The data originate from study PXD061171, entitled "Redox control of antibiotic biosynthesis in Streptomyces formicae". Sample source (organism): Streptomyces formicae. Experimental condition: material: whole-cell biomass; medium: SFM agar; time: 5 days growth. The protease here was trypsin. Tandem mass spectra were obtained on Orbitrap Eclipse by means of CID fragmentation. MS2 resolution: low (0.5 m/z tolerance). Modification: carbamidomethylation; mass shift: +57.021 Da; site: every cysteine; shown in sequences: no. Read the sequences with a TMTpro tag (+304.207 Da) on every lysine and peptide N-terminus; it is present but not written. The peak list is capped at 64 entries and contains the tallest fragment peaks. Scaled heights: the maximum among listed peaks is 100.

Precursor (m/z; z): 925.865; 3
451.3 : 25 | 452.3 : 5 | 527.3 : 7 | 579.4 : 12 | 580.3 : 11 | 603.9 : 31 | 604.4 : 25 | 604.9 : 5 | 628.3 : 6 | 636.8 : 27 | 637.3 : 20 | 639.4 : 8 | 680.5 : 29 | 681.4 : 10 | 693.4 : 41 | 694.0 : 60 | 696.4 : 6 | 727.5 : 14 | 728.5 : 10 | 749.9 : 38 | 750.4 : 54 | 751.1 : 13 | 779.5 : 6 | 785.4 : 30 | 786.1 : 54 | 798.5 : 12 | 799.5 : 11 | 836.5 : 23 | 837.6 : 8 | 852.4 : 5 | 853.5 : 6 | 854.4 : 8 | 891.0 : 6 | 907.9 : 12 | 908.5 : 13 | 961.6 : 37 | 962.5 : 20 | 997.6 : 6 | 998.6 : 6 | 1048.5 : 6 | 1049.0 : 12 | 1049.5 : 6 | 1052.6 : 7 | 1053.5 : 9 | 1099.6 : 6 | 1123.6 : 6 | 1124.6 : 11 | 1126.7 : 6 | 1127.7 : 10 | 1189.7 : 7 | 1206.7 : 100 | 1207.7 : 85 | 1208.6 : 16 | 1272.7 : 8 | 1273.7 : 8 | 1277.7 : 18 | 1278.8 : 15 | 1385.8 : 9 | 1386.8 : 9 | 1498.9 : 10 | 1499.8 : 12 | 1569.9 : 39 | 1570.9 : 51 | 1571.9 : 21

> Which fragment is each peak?
ion	m/z
y1	451.3
y2	579.4
y3	680.5
y4	779.5
y5	836.5
y8	1206.7
y8++	603.9
y9	1277.7
y9++	639.4
y14++	907.9
b6	961.6
b9	1272.7
b9++	636.8
b10	1385.8
b10++	693.4
b11	1498.9
b11++	750.4
b12	1569.9
b12++	785.4
b17++	1049.0
b18++	1099.6
y8-NH3	1189.7
y1 isotope	452.3
y3 isotope	681.4
y5 isotope	837.6
b6 isotope	962.5
y8 isotope	1207.7
b9 isotope	1273.7
y9 isotope	1278.8
b10 isotope	1386.8
b11 isotope	1499.8

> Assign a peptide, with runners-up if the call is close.
1. AITELEPDVILAPWSGVTQK, 99%

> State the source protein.
Putative ABC transporter, periplasmic iron-siderophore binding protein (KY5_7488c, A0A291QLW3), residues 130 to 149.

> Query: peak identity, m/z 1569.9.
The ion observed at m/z 1569.9 is b12. It represents the first 12 residues (AITELEPDVILA), charge 1+.

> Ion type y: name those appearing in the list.
y1, y2, y3, y4, y5, y8, y9 and y14.

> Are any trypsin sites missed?
None.